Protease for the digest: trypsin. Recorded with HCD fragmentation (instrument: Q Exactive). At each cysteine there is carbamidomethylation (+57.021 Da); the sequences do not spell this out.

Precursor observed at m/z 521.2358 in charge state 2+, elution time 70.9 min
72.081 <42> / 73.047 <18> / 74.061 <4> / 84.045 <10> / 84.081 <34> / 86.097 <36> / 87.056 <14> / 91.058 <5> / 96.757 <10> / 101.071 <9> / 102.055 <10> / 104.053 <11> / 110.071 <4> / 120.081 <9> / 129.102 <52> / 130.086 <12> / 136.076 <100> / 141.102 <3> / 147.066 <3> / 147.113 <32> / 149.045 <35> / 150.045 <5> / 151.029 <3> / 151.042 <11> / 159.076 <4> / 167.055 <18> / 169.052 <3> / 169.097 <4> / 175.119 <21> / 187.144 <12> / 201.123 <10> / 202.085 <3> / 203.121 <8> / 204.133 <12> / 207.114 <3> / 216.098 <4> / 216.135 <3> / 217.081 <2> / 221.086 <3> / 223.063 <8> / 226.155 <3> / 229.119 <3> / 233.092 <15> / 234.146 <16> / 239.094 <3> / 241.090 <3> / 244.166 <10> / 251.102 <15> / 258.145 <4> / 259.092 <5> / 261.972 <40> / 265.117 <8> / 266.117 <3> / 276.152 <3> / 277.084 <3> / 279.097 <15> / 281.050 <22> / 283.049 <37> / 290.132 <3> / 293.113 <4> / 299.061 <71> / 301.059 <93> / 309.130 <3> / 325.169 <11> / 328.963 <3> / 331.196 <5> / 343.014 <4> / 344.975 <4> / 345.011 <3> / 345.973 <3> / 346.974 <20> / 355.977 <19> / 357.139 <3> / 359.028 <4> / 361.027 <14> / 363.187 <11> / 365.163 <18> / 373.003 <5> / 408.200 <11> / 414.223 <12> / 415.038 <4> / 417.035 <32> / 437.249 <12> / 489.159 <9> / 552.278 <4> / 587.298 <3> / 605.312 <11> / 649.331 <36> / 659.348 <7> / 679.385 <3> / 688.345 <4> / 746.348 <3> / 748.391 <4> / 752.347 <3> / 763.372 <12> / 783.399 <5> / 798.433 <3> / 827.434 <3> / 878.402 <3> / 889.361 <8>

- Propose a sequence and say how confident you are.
  YDNPDYVR, probability 99%

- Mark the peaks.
  - immonium V, 72.08
- immonium N, 87.06
- immonium Y, 136.08
- y1, 175.12
- a2, 251.10
- b2, 279.10
- y5(2+), 325.17
- y3, 437.25
- y4, 552.28
- y5, 649.33
- y6-17, 746.35
- y6, 763.37
- y7, 878.40

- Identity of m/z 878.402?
  m/z 878.402 is labelled y7, which refers to the last 7 residues (DNPDYVR), charge 1+.

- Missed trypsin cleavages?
  No.